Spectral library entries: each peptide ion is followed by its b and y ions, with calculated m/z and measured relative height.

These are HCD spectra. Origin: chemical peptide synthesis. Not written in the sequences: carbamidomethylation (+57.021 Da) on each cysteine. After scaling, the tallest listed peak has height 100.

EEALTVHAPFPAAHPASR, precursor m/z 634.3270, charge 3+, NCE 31
175.119	21	y(1)
215.624	6	y(4)^2
259.092	21	b(2)
284.154	23	y(5)^2
319.672	5	y(6)^2
330.130	25	b(3)
333.188	5	y(3)
403.717	60	y(8)^2
426.217	6	b(8)^2
430.241	100	y(4)
525.778	14	y(10)^2
544.261	7	b(5)
561.296	28	y(11)^2
567.300	31	y(5)
629.826	48	y(12)^2
638.337	21	y(6)
679.360	11	y(13)^2
709.374	19	y(7)
729.884	22	y(14)^2
780.389	8	b(7)
786.426	8	y(15)^2
806.427	41	y(8)
821.944	20	y(16)^2
851.426	20	b(8)
953.495	7	y(9)
1050.548	49	y(10)
1095.547	16	b(10)
1121.585	12	y(11)
1334.674	10	b(13)

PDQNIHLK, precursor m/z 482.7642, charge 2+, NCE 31
147.113	52	y(1)
213.087	43	b(2)
260.197	35	y(2)
341.146	15	b(3)
353.169	51	b(6)^2
397.256	41	y(3)
409.711	15	b(7)^2
455.188	18	b(4)
510.340	7	y(4)
568.273	22	b(5)
624.383	17	y(5)
705.331	33	b(6)
752.441	47	y(6)
818.416	17	b(7)
867.468	100	y(7)

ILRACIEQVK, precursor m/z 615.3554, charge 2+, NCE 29
147.113	100	y(1)
227.175	5	b(2)
246.181	32	y(2)
374.240	13	y(3)
383.277	5	b(3)
428.739	18	b(7)^2
492.768	39	b(8)^2
503.282	5	y(4)
614.344	6	b(5)
727.428	16	b(6)
847.434	5	y(7)
856.471	55	b(7)
984.530	99	b(8)
1083.598	51	b(9)

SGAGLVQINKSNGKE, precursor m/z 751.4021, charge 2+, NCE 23
148.060	43	y(1)
273.119	17	b(4)
276.155	9	y(2)
386.203	34	b(5)
485.272	48	b(6)
534.252	20	y(5)
558.804	10	y(10)^2
613.330	20	b(7)
643.857	14	y(12)^2
662.347	11	y(6)
677.875	100	b(14)^2
679.375	17	y(13)^2
726.414	18	b(8)
776.390	33	y(7)
889.474	24	y(8)
968.552	12	b(10)
1017.532	56	y(9)
1116.601	34	y(10)

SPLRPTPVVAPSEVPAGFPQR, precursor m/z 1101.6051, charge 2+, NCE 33
175.119	55	y(1)
185.092	17	b(2)
298.176	11	b(3)
400.230	29	y(3)
454.277	80	b(4)
652.378	12	b(6)
772.410	37	y(7)
871.478	58	y(8)
947.567	24	b(9)
1009.563	15	y(19)^2
1018.604	32	b(10)
1184.606	52	y(11)
1255.643	27	y(12)
1331.732	51	b(13)
1354.711	15	y(13)
1430.800	43	b(14)
1550.833	41	y(15)
1655.911	12	b(17)
1748.933	100	y(17)
1802.980	21	b(18)

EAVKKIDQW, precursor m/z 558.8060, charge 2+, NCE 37
201.087	100	b(2)
205.097	66	y(1)
300.155	12	b(3)
333.156	17	y(2)
392.732	10	b(7)^2
409.232	5	y(6)^2
428.250	5	b(4)
448.183	6	y(3)
456.761	18	b(8)^2
458.766	8	y(7)^2
494.285	9	y(8)^2
556.345	15	b(5)
561.267	4	y(4)
669.429	17	b(6)
689.362	45	y(5)
784.456	29	b(7)
817.457	63	y(6)
912.515	19	b(8)
916.525	23	y(7)

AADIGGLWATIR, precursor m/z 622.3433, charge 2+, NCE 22
143.081	11	b(2)
175.119	6	y(1)
258.108	57	b(3)
288.203	6	y(2)
371.193	29	b(4)
389.251	13	y(3)
408.740	1	y(7)^2
428.214	18	b(5)
437.251	1	y(8)^2
460.288	22	y(4)
485.235	8	b(6)
493.793	9	y(9)^2
551.306	12	y(10)^2
586.825	3	y(11)^2
598.320	18	b(7)
646.367	42	y(5)
759.451	8	y(6)
784.399	7	b(8)
816.473	29	y(7)
855.436	4	b(9)
873.494	100	y(8)
956.484	1	b(10)
986.578	10	y(9)
1069.568	1	b(11)
1101.605	9	y(10)
1172.642	1	y(11)

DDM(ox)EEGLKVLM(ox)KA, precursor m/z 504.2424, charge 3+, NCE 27
218.150	9	y(2)
231.061	32	b(2)
289.173	5	y(5)^2
353.220	12	y(6)^2
365.185	9	y(3)
378.097	15	b(3)
409.762	2	y(7)^2
438.273	35	y(8)^2
467.695	1	b(8)^2
478.269	21	y(4)
502.794	31	y(9)^2
507.139	4	b(4)
567.315	76	y(10)^2
577.338	16	y(5)
636.182	2	b(5)
640.833	100	y(11)^2
693.203	2	b(6)
698.347	13	y(12)^2
705.433	3	y(6)
806.287	4	b(7)
875.538	2	y(8)
1004.581	1	y(9)
1033.451	2	b(9)

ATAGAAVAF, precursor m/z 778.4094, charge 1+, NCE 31
166.086	6	y(1)
173.092	12	b(2)
237.123	19	y(2)
244.129	4	b(3)
301.151	34	b(4)
372.188	77	b(5)
443.225	100	b(6)
542.293	42	b(7)
613.330	7	b(8)

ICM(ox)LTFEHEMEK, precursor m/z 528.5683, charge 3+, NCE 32
147.113	69	y(1)
274.122	46	b(2)
276.155	22	y(2)
337.152	21	y(5)^2
401.674	6	y(6)^2
407.196	27	y(3)
421.157	32	b(3)
475.208	16	y(7)^2
525.732	49	y(8)^2
536.238	33	y(4)
582.274	38	y(9)^2
589.254	5	b(9)^2
655.791	52	y(10)^2
673.297	48	y(5)
735.807	100	y(11)^2
802.340	35	y(6)
949.408	52	y(7)
1050.456	73	y(8)
1163.540	37	y(9)

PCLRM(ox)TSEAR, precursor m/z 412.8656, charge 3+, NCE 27
175.119	11	y(1)
246.156	34	y(2)
258.091	13	b(2)
375.199	4	y(3)
462.231	12	y(4)
490.253	39	y(8)^2
496.220	4	b(8)^2
563.278	5	y(5)
570.268	100	y(9)^2

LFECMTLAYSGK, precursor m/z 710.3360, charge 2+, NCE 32
147.113	25	y(1)
204.134	32	y(2)
261.160	100	b(2)
291.166	83	y(3)
390.202	21	b(3)
454.230	96	y(4)
515.738	7	y(9)^2
525.267	92	y(5)
550.233	5	b(4)
638.351	46	y(6)
739.398	98	y(7)
870.439	75	y(8)
1030.470	85	y(9)
1159.512	100	y(10)
1306.581	20	y(11)

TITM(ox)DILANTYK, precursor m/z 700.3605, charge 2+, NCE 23
147.113	8	y(1)
215.139	29	b(2)
310.176	4	y(2)
316.187	5	b(3)
411.224	4	y(3)
463.222	3	b(4)
525.267	10	y(4)
542.771	6	y(9)^2
593.295	100	y(10)^2
596.304	15	y(5)
649.837	7	y(11)^2
709.388	23	y(6)
804.417	7	b(7)
822.472	9	y(7)
937.499	21	y(8)
1084.534	10	y(9)
1185.582	26	y(10)